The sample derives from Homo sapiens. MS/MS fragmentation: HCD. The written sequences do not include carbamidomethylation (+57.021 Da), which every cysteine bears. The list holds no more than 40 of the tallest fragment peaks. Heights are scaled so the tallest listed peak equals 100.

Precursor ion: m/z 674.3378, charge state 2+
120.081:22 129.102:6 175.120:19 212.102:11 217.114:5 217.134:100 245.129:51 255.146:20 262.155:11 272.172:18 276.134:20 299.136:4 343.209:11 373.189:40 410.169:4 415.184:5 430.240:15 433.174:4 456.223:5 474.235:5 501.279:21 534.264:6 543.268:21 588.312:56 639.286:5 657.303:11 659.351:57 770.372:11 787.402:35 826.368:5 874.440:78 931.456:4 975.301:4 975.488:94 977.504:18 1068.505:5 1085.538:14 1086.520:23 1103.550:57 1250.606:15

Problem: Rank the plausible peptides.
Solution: PFQTSQASASAPR [confident, 99%]

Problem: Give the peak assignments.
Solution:
- F immonium, 120.08
- y1, 175.12
- a2, 217.13
- b2, 245.13
- y2-17, 255.15
- y2, 272.17
- int. FQ, 276.13
- y3, 343.21
- b3, 373.19
- y4, 430.24
- b4-18, 456.22
- b4, 474.24
- y5, 501.28
- y11-18(2+), 543.27
- y6, 588.31
- y7, 659.35
- y8-17, 770.37
- y8, 787.40
- y9, 874.44
- y10, 975.49
- y11-18, 1085.54
- y11-17, 1086.52
- y11, 1103.55
- y12, 1250.61